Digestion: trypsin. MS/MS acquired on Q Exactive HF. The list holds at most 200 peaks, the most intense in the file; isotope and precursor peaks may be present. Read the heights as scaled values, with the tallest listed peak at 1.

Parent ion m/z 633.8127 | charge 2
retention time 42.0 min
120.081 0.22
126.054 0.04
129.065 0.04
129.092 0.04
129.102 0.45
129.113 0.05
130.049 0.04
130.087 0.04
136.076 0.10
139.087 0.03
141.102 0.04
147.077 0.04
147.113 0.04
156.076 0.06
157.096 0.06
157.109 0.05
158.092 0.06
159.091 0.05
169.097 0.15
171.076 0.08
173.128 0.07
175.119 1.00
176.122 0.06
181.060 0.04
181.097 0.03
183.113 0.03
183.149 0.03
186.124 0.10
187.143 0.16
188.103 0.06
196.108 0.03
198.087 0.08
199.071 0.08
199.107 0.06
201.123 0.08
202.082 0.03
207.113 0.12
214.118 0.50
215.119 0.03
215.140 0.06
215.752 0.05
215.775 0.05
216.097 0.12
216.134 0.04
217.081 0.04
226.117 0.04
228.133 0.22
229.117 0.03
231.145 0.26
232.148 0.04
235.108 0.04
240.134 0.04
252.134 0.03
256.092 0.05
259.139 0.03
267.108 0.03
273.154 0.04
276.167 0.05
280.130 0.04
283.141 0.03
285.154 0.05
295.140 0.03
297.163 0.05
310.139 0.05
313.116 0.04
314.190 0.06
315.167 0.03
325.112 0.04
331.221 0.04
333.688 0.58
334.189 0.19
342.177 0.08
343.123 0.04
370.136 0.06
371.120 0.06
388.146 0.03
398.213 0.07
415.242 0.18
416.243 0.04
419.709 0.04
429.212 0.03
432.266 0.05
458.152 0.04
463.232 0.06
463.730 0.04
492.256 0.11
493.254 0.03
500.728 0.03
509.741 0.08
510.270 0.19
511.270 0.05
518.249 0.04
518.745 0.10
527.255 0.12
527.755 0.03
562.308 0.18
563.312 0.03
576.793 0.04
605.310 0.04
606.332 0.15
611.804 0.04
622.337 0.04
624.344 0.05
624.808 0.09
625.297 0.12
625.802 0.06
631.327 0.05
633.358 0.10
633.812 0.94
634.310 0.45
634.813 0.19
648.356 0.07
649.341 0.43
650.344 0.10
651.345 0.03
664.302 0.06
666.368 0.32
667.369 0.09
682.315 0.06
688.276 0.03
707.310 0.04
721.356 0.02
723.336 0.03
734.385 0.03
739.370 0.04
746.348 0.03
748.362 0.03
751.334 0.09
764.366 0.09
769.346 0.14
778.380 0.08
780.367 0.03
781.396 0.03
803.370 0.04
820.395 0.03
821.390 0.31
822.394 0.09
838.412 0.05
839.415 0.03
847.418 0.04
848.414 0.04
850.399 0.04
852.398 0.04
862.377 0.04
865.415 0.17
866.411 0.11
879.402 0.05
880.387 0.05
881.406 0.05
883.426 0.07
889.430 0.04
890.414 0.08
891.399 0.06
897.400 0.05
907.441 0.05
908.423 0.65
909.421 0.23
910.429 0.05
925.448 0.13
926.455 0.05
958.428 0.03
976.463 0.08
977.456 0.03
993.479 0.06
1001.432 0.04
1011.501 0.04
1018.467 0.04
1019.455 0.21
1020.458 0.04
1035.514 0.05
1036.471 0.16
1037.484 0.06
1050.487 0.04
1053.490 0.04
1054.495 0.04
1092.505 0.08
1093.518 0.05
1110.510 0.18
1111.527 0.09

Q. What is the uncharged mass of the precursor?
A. 1265.611 Da, which is the difference m/z − 1.00728 multiplied by 2.

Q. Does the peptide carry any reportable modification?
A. No, nothing to report.

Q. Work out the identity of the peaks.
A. 175.119 -> y1 +R; 331.221 -> y2 +R; 432.266 -> y3 +T; 666.368 -> y5 +SF; 781.396 -> y6 +D; 838.412 -> y7 +G; 419.709 -> y7++; 925.448 -> y8 +S; 463.232 -> y8++; 1053.490 -> y9 +Q; 527.255 -> y9++; 576.793 -> y10++ +V; 605.310 -> y11++ +G; 214.118 -> b3 +GGV; 342.177 -> b4 +Q; 429.212 -> b5 +S; 688.276 -> b8 +GDS; 1092.505 -> b11 +FTR; 157.109 -> y1-H2O; 158.092 -> y1-NH3; 314.190 -> y2-NH3; 415.242 -> y3-NH3; 562.308 -> y4-NH3; 648.356 -> y5-H2O; 649.341 -> y5-NH3; 764.366 -> y6-NH3; 820.395 -> y7-H2O; 821.390 -> y7-NH3; 907.441 -> y8-H2O; 908.423 -> y8-NH3; 1035.514 -> y9-H2O; 1036.471 -> y9-NH3; 518.249 -> y9-H2O++; 518.745 -> y9-NH3++; 196.108 -> b3-H2O; 186.124 -> a3; 624.808 -> p-H2O++; 625.297 -> p-NH3++; 633.812 -> p++; 129.102 -> internal GV-CO; 157.096 -> internal GV; 188.103 -> internal QS-CO; 198.087 -> internal QS-H2O; 207.113 -> internal SF-CO; 216.097 -> internal QS; 228.133 -> internal VQ; 235.108 -> internal SF; 285.154 -> internal GVQ; 315.167 -> internal VQS; 388.146 -> internal QSGD; 492.256 -> internal SFTR; 120.081 -> immonium F; 129.113 -> immonium R; 176.122 -> y1 isotope; 215.119 -> b3 isotope; 416.243 -> y3-NH3 isotope; 463.730 -> y8++ isotope; 527.755 -> y9++ isotope; 563.312 -> y4-NH3 isotope; 625.802 -> p-NH3++ isotope; 634.310 -> p++ isotope; 634.813 -> p++ 2nd isotope; 650.344 -> y5-NH3 isotope; 651.345 -> y5-NH3 2nd isotope; 667.369 -> y5 isotope; 822.394 -> y7-NH3 isotope; 839.415 -> y7 isotope; 909.421 -> y8-NH3 isotope; 910.429 -> y8-NH3 2nd isotope; 926.455 -> y8 isotope; 1054.495 -> y9 isotope; 1093.518 -> b11 isotope

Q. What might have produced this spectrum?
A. {"GGVQSGDSFTRR": 0.99}